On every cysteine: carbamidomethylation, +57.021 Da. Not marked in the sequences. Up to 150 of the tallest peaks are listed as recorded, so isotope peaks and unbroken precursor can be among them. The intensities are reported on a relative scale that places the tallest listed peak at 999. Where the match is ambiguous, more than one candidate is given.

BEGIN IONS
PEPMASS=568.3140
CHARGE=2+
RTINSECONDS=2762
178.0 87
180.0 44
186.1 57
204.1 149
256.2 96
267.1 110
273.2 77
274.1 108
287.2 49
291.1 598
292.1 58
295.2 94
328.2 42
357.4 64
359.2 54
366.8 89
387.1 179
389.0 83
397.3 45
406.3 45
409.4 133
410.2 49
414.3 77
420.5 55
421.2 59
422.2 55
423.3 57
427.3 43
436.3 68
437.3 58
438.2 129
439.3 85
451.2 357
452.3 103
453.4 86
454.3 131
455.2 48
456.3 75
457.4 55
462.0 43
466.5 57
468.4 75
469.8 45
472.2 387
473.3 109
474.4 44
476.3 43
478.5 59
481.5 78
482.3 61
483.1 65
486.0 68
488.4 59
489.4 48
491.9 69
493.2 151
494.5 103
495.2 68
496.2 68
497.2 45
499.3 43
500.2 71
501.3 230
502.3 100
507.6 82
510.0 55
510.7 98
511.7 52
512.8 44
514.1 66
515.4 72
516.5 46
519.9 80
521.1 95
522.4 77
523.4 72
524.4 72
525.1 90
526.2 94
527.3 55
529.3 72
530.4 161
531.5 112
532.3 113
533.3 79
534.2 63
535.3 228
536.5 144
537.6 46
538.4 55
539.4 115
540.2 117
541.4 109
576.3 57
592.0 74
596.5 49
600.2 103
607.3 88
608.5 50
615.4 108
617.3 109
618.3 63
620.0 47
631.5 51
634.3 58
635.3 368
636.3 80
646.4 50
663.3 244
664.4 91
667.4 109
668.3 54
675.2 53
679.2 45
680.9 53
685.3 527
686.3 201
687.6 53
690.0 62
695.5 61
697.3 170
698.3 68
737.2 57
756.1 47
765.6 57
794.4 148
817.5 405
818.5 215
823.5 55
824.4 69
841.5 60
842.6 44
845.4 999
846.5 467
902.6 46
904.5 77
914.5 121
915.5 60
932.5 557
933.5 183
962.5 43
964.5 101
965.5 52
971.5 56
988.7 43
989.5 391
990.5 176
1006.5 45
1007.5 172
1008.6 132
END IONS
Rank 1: FFRPSPISGK (confident)
Mods: none
Share of listed intensity explained: 39%
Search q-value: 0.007
Protein match: DUF1410 domain-containing protein (mhp446, Q600K9)
Protein positions: 250-259
Taxon: Mesomycoplasma hyopneumoniae
Residues the ladder does not order: P4-S5, P6-I7
Ions assigned: y2 at 204.1; y3 at 291.1; y5 at 501.3; y7 at 685.3; y8 at 841.5; b2 at 295.2; b3 at 451.2; b5 at 635.3; b7 at 845.4; b8 at 932.5; b9 at 989.5; y2-H2O at 186.1; y3-H2O at 273.2; y3-NH3 at 274.1; y7-H2O at 667.4; y8-NH3 at 824.4; b5-H2O at 617.3; b8-H2O at 914.5; a2 at 267.1; a5 at 607.3; b3 13C at 452.3; y5 13C at 502.3; b5 13C at 636.3; y7 13C at 686.3; b7 13C at 846.5; b8 13C at 933.5; b9 13C at 990.5

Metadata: The study covers Mesomycoplasma hyopneumoniae 232 and Mycoplasma feriruminatoris. Conditions of this sample: strain: 232; material: cells; medium: Hayflick medium without glucose with 0.5% sodium pyruvate; time: 48 h growth. Protease: trypsin. Instrument used: LTQ Orbitrap Velos. Fragmentation used: CID. Expect fragment mass errors of up to 0.5 m/z.